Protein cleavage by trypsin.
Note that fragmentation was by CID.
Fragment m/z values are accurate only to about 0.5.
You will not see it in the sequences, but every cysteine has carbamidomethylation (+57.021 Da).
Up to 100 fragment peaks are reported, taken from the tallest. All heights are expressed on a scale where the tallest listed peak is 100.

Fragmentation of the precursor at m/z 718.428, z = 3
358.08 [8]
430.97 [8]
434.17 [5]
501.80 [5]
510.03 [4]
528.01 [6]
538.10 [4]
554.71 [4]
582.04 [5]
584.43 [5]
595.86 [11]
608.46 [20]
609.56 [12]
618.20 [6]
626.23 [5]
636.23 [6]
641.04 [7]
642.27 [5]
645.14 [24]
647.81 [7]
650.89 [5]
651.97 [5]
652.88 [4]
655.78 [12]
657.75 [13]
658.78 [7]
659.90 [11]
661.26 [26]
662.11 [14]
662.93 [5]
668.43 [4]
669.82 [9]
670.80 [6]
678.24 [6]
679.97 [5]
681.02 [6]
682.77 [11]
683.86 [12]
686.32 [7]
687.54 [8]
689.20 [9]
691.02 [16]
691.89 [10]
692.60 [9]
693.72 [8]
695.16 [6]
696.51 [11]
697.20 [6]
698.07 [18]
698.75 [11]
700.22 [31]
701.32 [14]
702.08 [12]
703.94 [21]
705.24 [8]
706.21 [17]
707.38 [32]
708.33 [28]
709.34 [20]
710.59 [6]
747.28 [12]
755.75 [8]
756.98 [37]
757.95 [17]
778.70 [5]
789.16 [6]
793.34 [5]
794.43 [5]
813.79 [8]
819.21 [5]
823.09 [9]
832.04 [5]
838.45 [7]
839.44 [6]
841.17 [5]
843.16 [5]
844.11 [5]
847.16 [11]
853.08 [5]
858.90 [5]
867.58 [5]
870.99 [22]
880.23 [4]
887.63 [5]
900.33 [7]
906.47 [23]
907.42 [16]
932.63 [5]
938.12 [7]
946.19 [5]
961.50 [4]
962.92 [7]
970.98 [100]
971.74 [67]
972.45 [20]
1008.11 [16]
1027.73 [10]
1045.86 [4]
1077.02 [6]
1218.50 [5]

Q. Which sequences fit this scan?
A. VLEADIVVVGVGGRPLTALFK (99%)

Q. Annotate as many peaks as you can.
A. y6 at 692.60 | y12^2 at 608.46 | y13^2 at 657.75 | y14^2 at 707.38 | y15^2 at 756.98 | y17^2 at 870.99 | y18^2 at 906.47 | y19^2 at 970.98 | y20^2 at 1027.73 | b14^2 at 682.77 | b13-H2O^2 at 595.86

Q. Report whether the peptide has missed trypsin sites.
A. Missed sites: 0.

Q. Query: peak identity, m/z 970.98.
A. The ion y19^2 gives the peak at m/z 970.98; it corresponds to the last 19 residues (EADIVVVGVGGRPLTALFK), charge 2+.

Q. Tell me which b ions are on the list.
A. b14.